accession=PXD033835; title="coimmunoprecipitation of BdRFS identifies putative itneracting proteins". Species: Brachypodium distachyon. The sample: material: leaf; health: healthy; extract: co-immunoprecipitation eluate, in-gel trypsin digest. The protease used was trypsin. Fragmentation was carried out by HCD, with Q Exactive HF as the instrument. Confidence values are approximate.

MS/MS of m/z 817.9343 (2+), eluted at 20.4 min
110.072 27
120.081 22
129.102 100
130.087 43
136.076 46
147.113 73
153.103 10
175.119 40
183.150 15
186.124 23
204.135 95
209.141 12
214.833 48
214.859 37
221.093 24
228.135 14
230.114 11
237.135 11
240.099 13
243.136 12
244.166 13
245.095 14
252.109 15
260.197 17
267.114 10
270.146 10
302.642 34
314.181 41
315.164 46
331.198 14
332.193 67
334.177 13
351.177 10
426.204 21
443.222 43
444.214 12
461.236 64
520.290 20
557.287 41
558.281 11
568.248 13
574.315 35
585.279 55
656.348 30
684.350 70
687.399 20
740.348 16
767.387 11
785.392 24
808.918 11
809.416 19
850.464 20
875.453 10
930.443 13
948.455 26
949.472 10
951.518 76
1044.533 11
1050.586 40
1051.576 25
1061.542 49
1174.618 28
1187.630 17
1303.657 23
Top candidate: YGLNHVTYLIEQGK [high, 99%]
Formula: C75H115N19O22 | Precursor mass error: +4.7 ppm | Explained intensity: 77% | Source protein: 60S ribosomal protein L7a (LOC100845456, I1J2V0) | Order not fixed by the main ion series: Y1-G2
Peak labels: 129.10 is y_1-H2O | 204.14 is y_2 | 951.52 is y_8 | 147.11 is y_1 | 684.35 is b_6 | 332.19 is y_3 | 461.24 is y_4 | 585.28 is b_5 | 1061.54 is b_9 | 315.16 is y_3-NH3 | 136.08 is immonium Y | 130.09 is y_1-NH3 | 443.22 is y_4-H2O | 314.18 is y_3-H2O | 557.29 is y_5-NH3 | 1050.59 is y_9 | 574.32 is y_5 | 656.35 is a_6 | 1174.62 is b_10 | 110.07 is immonium H | 948.46 is b_8 | 785.39 is b_7 | 221.09 is b_2 | 186.12 is y_2-H2O | 1303.66 is b_11 | 687.40 is y_6 | 850.46 is y_7 | 809.42 is precursor-NH3^2+ | 1187.63 is y_10 | 252.11 is NH internal | 228.14 is LN internal | 334.18 is b_3 | 568.25 is b_5-NH3 | 930.44 is b_8-H2O | 209.14 is HV-CO internal | 243.14 is IE internal | 444.21 is y_4-NH3 | 767.39 is b_7-H2O | 1044.53 is b_9-NH3 | 808.92 is precursor-H2O^2+ | 237.14 is HV internal | 351.18 is NHV internal